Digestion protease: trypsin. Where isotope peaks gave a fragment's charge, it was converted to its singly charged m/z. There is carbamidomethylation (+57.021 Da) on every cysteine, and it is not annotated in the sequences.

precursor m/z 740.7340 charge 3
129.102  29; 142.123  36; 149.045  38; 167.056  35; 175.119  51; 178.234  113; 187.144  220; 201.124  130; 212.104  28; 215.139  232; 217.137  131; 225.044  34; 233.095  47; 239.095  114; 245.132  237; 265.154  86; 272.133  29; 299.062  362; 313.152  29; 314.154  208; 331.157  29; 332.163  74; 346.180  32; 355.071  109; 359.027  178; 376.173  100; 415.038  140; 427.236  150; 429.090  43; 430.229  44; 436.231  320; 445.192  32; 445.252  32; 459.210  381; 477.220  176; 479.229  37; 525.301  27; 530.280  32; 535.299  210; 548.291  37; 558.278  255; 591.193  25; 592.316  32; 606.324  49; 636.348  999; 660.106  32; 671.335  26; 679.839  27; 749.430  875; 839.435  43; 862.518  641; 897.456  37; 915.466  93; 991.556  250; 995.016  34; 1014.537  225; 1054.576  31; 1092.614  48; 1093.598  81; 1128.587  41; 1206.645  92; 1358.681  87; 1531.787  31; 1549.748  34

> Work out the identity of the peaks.
| m/z | ion |
|---|---|
| 175.12 | y1 +R |
| 436.23 | y3 +FN |
| 535.30 | y4 +V |
| 636.35 | y5 +T |
| 749.43 | y6 +L |
| 862.52 | y7 +L |
| 991.56 | y8 +E |
| 1092.61 | y9 +T |
| 1206.65 | y10 +N |
| 839.44 | y14++ |
| 215.14 | b2 +IT |
| 915.47 | b9 |
| 1014.54 | b10 +V |
| 1128.59 | b11 +N |
| 1358.68 | b13 +TE |
| 679.84 | b13++ |
| 272.13 | y2-NH3 |
| 1531.79 | y13-H2O |
| 995.02 | y18-NH3++ |
| 525.30 | b6-H2O |
| 897.46 | b9-H2O |
| 606.32 | b12-H2O++ |
| 671.34 | b13-NH3++ |
| 187.14 | a2 |
| 201.12 | TV internal |

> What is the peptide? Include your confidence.
ITGTAVKEDVNTELLTVFNR - secure

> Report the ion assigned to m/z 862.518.
mz=862.518; ion=y7; description=the last 7 residues (LLTVFNR), charge 1+